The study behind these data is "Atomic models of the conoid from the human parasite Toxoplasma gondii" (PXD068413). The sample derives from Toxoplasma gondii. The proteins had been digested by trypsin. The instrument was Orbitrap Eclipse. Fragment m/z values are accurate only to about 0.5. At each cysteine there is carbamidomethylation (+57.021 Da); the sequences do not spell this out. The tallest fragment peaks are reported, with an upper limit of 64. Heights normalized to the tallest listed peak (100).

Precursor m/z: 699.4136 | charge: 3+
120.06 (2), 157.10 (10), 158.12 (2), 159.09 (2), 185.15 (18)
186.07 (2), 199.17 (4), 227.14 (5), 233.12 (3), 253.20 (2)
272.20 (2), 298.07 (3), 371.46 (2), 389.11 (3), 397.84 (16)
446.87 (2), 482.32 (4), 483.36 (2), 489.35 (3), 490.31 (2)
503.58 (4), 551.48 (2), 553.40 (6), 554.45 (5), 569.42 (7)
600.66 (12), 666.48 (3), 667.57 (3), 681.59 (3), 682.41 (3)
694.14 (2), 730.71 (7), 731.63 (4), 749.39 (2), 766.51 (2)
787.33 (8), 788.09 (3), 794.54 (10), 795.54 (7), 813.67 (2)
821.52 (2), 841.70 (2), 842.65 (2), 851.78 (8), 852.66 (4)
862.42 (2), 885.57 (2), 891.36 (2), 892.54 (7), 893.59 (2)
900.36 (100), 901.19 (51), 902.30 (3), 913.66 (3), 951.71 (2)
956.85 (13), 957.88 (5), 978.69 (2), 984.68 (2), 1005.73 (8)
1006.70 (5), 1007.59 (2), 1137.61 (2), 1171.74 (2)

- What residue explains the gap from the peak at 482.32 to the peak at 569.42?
  Difference 87.10, in line with serine (S) (residue mass 87.03).

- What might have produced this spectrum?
  #1 ALLPELPRLDALPQSPLPR [99%]

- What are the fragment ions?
  a2 or y1-H2O 157.10
b2 185.15
y2 272.20
y7²⁺ 397.84
y4 482.32
y5 569.42
y16³⁺ 600.66
y13²⁺ 730.71
y14²⁺ 787.33
y7 794.54
y15²⁺ 851.78
y16²⁺ 900.36
y17²⁺ 956.85
y9 978.69
b11-H2O 1171.74

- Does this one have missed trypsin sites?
  Yes: after R8 (1 in all).

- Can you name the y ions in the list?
  y2, y4, y5, y7, y9, y13, y14, y15, y16 and y17.

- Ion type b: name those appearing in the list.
  b2.